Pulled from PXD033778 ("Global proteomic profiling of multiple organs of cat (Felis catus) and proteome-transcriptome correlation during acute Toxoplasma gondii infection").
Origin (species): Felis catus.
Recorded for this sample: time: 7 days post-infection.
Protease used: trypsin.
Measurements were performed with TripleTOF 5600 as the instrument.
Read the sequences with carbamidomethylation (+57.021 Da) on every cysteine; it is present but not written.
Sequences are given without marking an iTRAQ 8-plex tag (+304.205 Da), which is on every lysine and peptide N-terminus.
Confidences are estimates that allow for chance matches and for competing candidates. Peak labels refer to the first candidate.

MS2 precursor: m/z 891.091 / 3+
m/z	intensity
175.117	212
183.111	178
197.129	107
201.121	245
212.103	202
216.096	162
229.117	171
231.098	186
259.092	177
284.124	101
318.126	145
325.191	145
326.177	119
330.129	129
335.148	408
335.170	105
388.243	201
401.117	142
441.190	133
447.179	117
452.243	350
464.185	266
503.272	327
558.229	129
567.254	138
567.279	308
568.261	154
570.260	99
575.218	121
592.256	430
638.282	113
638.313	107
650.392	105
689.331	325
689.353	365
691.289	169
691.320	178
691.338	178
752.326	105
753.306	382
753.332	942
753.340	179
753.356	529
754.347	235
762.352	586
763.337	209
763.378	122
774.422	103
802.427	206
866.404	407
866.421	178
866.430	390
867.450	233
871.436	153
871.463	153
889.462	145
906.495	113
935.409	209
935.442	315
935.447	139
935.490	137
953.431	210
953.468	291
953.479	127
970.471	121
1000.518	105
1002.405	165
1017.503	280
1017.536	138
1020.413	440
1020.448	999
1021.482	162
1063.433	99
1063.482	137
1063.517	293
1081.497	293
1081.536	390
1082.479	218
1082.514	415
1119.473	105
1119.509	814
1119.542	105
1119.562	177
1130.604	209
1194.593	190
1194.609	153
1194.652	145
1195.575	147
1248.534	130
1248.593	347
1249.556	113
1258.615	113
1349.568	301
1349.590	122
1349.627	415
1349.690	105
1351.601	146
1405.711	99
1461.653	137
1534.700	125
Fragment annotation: y1+ +R (175.117), y2+ +C (335.148), y3+ +E (464.185), y4+ +Q (592.256), y5+ +V (691.320), y6+ +A (762.352), y8+ +EE (1020.448), y9+ +V (1119.509), y10+ +E (1248.534), y11+ +T (1349.590), b1+ +M(+15.99) (452.243), b2+ +D (567.279), b3+ +A (638.313), b4+ +D (753.340), b5+ +L (866.421), b6+ +S (953.468), b7+ +Q (1081.497), b8+ +L (1194.593), y2-NH3+ (318.126), y4-NH3+ (575.218), b2-CH4SO+ (503.272), b5-CH4SO+ (802.427), b6-H2O+ (935.447), b7-H2O+ (1063.517), b10-H2O+ (1405.711), int EEA (330.129)
ID: M(+15.99)DADLSQLQTEVEEAVQECR, probability 0.99
Formula: C101[13C]7H179N30[15N]O43S2
Share of listed intensity explained: 33%
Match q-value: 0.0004
Neutral mass: 2670.251 Da